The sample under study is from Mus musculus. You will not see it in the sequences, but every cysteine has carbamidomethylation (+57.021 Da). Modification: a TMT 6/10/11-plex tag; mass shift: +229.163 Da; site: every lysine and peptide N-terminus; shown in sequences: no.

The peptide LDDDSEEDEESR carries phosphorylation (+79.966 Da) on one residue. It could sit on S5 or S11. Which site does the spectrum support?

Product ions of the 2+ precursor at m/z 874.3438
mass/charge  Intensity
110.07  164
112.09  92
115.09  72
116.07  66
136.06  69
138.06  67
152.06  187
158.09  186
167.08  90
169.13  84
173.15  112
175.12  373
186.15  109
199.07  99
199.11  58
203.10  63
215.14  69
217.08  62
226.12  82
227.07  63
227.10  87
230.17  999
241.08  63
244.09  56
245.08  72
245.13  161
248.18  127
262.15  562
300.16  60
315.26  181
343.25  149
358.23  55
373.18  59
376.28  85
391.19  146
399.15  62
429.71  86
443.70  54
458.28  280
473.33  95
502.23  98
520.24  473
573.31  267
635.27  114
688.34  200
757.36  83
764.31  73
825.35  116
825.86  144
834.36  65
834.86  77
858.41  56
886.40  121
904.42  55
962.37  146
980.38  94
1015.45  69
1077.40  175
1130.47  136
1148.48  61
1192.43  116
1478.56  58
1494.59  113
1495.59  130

Site = S5; peptide = LDDDS(+79.97)EEDEESR. The observation of y2 at 262.15, y3 at 391.19 and y4 at 520.24 is consistent with S5 and inconsistent with S11.

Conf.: high, 99%
Explained peaks: {"immonium R-NH3": 112.09, "y1-NH3": 158.09, "y1": 175.12, "internal ES-H2O": 199.07, "internal ES": 217.08, "internal ED-H2O": 227.07, "whole tag": 230.17, "internal ED": 245.08, "y2-NH3": 245.13, "y2": 262.15, "a1": 315.26, "b1": 343.25, "y3-H2O": 373.18, "y3": 391.19, "b2": 458.28, "y4-H2O": 502.23, "y4": 520.24, "b3": 573.31, "y5": 635.27, "b4": 688.34, "b5-H3PO4": 757.36, "y6": 764.31, "precursor-H3PO4²⁺": 825.35, "precursor-H3PO4²⁺ 13C": 825.86, "b6-H3PO4": 886.40, "y8-H3PO4": 962.37, "b7-H3PO4": 1015.45, "y9-H3PO4": 1077.40, "b8-H3PO4": 1130.47, "y10-H3PO4": 1192.43}